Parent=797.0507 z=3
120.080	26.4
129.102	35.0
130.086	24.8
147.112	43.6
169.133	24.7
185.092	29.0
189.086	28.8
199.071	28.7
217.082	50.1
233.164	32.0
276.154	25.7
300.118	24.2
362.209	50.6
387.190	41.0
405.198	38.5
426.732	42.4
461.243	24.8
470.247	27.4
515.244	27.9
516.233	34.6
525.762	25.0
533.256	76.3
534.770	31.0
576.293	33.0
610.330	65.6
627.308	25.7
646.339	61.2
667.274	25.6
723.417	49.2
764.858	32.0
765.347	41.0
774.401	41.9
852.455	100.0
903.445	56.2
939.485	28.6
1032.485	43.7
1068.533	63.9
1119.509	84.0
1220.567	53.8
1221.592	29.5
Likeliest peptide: PVRQEIESETTSEEQIQEEK, 0.99
Molecular formula: C98H161N27O42; Monoisotopic mass: 2388.1292 Da; Matched intensity: 85%; Backbone bonds with an ion: 15 of 19; Taxon: Homo sapiens; Order not shown by the fragments: P1-E5
Explained peaks: {"129.10": "y1-H2O", "130.09": "y1-NH3", "147.11": "y1", "169.13": "a2", "189.09": "int. TS", "199.07": "int. ES-H2O", "217.08": "int. ES", "276.15": "y2", "362.21": "b6^2", "387.19": "y3-H2O", "405.20": "y3", "426.73": "b7^2", "461.24": "b8-H2O^2", "470.25": "b8^2", "515.24": "y4-H2O", "516.23": "y4-NH3", "525.76": "b9-H2O^2", "533.26": "y4", "534.77": "b9^2", "576.29": "b10-H2O^2", "610.33": "b5", "627.31": "b11-NH3^2", "646.34": "y5", "723.42": "b6", "774.40": "y6", "852.46": "b7", "903.45": "y7", "939.49": "b8", "1032.49": "y8", "1068.53": "b9", "1119.51": "y9", "1220.57": "y10"}

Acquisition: Material from Homo sapiens was analysed. Recorded for this sample: material: urine; clinical group: healthy; extract: protein fraction (ultrafiltration retentate, digested); fraction: fraction 6; method: LC-MS/MS, Q Exactive. Fragmentation | HCD.